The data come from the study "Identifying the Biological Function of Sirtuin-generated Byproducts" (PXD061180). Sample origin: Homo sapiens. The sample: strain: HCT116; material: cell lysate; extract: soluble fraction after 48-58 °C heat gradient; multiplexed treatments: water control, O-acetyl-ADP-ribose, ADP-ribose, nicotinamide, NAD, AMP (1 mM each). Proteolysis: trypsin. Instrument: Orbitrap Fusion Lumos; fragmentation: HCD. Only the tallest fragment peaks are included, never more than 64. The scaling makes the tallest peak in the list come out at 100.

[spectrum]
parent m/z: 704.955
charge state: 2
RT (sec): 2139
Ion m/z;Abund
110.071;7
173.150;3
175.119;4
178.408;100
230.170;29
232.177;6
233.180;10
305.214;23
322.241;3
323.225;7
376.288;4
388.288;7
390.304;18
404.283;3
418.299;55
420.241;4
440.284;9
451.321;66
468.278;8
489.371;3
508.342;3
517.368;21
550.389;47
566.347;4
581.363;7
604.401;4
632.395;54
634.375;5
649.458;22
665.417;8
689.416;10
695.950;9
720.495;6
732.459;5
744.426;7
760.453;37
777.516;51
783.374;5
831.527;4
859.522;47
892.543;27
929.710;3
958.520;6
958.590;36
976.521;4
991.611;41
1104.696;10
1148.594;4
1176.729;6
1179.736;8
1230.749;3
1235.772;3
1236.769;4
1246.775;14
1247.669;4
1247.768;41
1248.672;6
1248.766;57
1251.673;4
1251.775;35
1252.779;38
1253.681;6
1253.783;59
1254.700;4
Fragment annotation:
mz,ion
451.32,y1 +K[TMTpro]
550.39,y2 +V
649.46,y3 +V
720.50,y4 +A
777.52,y5 +G
892.54,y6 +D
404.28,b1 +[TMTpro]-V
517.37,b2 +L
632.40,b3 +D
689.42,b4 +G
760.45,b5 +A
859.52,b6 +V
958.59,b7 +V
376.29,a1
489.37,a2
604.40,a3
732.46,a5
831.53,a6
695.95,precursor-H2O^2+
305.21,whole tag
ID: [TMTpro]-VLDGAVVK[TMTpro] (0.99)
Modified residues: a TMTpro tag on the N-terminus and a TMTpro tag on K8
Chemical formula: C52[13C]14H115N11[15N]4O17